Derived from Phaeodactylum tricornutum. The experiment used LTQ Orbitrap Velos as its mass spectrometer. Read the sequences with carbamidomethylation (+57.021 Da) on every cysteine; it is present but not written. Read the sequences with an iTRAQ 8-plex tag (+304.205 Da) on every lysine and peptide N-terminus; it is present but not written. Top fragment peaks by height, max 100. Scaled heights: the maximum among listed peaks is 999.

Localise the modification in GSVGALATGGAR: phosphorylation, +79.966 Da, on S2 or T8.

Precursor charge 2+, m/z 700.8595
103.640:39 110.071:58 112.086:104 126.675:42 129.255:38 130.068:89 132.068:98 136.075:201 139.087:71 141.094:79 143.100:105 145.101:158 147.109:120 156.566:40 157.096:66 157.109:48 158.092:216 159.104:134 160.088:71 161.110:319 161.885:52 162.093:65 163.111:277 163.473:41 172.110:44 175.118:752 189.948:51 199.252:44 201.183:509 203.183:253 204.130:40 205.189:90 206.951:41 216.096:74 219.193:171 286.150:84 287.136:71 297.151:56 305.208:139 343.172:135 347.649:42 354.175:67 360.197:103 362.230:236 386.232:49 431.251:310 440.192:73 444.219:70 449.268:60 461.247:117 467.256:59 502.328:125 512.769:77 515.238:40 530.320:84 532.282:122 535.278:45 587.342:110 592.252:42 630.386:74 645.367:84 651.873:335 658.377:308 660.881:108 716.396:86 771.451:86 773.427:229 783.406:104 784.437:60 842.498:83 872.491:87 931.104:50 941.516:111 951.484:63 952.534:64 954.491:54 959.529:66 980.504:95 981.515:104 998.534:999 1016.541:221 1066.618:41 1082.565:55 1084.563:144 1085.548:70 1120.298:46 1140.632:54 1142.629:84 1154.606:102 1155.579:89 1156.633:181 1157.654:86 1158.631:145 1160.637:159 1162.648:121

It is S2, and not T8, that fits y5 at 461.247, y6 at 532.282 and y9 at 773.427. Site: S2. Peptide: GS(ph)VGALATGGAR.

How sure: 0.99
Ion assignments: 112.086 (imm(R-17)), 157.109 (y1-18), 158.092 (y1-17), 175.118 (y1), 216.096 (int TGG), 286.150 (y3-17), 287.136 (int ATGG), 305.208 (cleaved tag), 343.172 (y4-17), 360.197 (y4), 362.230 (b1), 431.251 (b2-98), 444.219 (y5-17), 461.247 (y5), 530.320 (b3-98), 532.282 (y6), 587.342 (b4-98), 645.367 (y7), 651.873 (precursor-98^2), 658.377 (b5-98), 716.396 (y8), 771.451 (b6-98), 773.427 (y9), 842.498 (b7-98), 872.491 (y10), 941.516 (y11-98), 1155.579 (b10)